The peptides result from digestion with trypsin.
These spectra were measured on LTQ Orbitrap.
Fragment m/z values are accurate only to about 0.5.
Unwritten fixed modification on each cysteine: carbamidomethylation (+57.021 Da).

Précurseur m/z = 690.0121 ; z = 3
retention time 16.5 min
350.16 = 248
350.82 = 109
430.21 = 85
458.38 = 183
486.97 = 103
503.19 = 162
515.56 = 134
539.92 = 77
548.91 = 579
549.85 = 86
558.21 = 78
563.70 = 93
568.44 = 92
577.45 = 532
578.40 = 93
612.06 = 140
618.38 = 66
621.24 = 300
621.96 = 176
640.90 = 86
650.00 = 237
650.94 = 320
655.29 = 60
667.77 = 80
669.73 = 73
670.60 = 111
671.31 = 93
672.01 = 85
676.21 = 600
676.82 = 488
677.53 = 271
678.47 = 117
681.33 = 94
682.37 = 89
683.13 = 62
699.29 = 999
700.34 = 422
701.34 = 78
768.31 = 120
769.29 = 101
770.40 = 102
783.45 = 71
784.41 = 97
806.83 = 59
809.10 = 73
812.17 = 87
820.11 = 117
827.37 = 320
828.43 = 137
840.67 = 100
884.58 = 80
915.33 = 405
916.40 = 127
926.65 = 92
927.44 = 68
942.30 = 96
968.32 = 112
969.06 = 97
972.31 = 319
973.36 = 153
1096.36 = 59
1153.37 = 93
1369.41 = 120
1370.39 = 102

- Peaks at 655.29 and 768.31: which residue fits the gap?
  A residue mass of 113.08, that of leucine or isoleucine (L/I), matches the observed gap of 113.02.

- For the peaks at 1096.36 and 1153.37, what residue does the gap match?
  Observed difference: 57.01. Matching residue: glycine (G). Residue mass: 57.02.

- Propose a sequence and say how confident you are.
  * TDGRPQLFGPGDGAPVNVDR (0.99)

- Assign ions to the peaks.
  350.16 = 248 [y6++]
350.82 = 109 [?]
430.21 = 85 [b4]
458.38 = 183 [b8++]
486.97 = 103 [?]
503.19 = 162 [y4]
515.56 = 134 [?]
539.92 = 77 [y11-H2O++]
548.91 = 579 [y11++]
549.85 = 86 [?]
558.21 = 78 [?]
563.70 = 93 [b11++]
568.44 = 92 [?]
577.45 = 532 [y12++]
578.40 = 93 [?]
612.06 = 140 [?]
618.38 = 66 [?]
621.24 = 300 [b12++]
621.96 = 176 [?]
640.90 = 86 [b13-H2O++]
650.00 = 237 [b13++]
650.94 = 320 [y13++]
655.29 = 60 [b6]
667.77 = 80 [?]
669.73 = 73 [?]
670.60 = 111 [?]
671.31 = 93 [?]
672.01 = 85 [?]
676.21 = 600 [b14-H2O++]
676.82 = 488 [?]
677.53 = 271 [?]
678.47 = 117 [?]
681.33 = 94 [y6-H2O]
682.37 = 89 [?]
683.13 = 62 [?]
699.29 = 999 [y6]
700.34 = 422 [y6 isotope]
701.34 = 78 [?]
768.31 = 120 [b7]
769.29 = 101 [?]
770.40 = 102 [y7]
783.45 = 71 [b16++]
784.41 = 97 [?]
806.83 = 59 [?]
809.10 = 73 [?]
812.17 = 87 [?]
820.11 = 117 [y16++]
827.37 = 320 [y8]
828.43 = 137 [y8 isotope]
840.67 = 100 [b17++]
884.58 = 80 [?]
915.33 = 405 [b8]
916.40 = 127 [b8 isotope]
926.65 = 92 [y18++]
927.44 = 68 [?]
942.30 = 96 [y9]
968.32 = 112 [?]
969.06 = 97 [?]
972.31 = 319 [b9]
973.36 = 153 [b9 isotope]
1096.36 = 59 [y11]
1153.37 = 93 [y12]
1369.41 = 120 [?]
1370.39 = 102 [?]

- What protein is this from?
  TonB-dependent receptor BfrD (bfrD, A0ABM9IQM6, Ralstonia pickettii), residues 277 to 296 (not unique: other genes encoding it, 2).

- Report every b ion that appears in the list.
  b4, b6, b7, b8, b9, b11, b12, b13, b16 and b17.

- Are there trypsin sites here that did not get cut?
  No, none.

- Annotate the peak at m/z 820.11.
  m/z 820.11 = y16++; the last 16 residues (PQLFGPGDGAPVNVDR), charge 2+.